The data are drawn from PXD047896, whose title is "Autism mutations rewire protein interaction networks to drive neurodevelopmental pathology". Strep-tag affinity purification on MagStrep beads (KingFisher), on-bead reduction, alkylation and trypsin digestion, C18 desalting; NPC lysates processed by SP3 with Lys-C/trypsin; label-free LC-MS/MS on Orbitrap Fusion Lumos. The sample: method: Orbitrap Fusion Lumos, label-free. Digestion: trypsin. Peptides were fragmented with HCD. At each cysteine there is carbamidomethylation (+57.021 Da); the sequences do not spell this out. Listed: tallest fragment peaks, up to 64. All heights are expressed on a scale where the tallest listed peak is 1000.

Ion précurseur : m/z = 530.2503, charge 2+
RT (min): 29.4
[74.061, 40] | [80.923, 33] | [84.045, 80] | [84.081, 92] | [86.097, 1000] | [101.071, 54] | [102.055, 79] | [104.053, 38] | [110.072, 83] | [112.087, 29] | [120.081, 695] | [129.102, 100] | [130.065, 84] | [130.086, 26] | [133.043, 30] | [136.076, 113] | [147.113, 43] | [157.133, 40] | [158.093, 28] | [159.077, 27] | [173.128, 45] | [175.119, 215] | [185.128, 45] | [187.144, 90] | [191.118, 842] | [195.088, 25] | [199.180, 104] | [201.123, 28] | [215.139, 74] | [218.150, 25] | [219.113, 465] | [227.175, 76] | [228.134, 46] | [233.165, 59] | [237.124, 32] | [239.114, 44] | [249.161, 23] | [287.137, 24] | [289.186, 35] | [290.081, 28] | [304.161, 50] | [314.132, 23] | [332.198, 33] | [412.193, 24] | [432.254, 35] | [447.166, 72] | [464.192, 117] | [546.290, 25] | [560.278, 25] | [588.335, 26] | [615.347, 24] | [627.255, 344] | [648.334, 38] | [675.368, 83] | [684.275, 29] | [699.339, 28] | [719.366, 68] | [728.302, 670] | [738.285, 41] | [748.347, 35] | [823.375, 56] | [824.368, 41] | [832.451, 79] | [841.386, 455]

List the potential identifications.
1. AFLTYCER - 99%

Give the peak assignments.
86.097 -> imm(L/I), 191.118 -> a2, 120.081 -> imm(F), 728.302 -> y5, 219.113 -> b2, 841.386 -> y6, 627.255 -> y4, 175.119 -> y1, 464.192 -> y3, 136.076 -> imm(Y), 187.144 -> LT-CO internal, 84.045 -> imm(E-H2O), 102.055 -> imm(E), 215.139 -> LT internal, 447.166 -> y3-NH3, 823.375 -> y6-H2O, 304.161 -> y2, 824.368 -> y6-NH3, 74.061 -> imm(T), 332.198 -> b3, 133.043 -> imm(C(cam)), 112.087 -> imm(R-NH3), 290.081 -> CE internal, 158.093 -> y1-NH3, 287.137 -> y2-NH3, 412.193 -> y6-H2O²⁺, 314.132 -> y4²⁺

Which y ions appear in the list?
y1, y2, y3, y4, y5 and y6.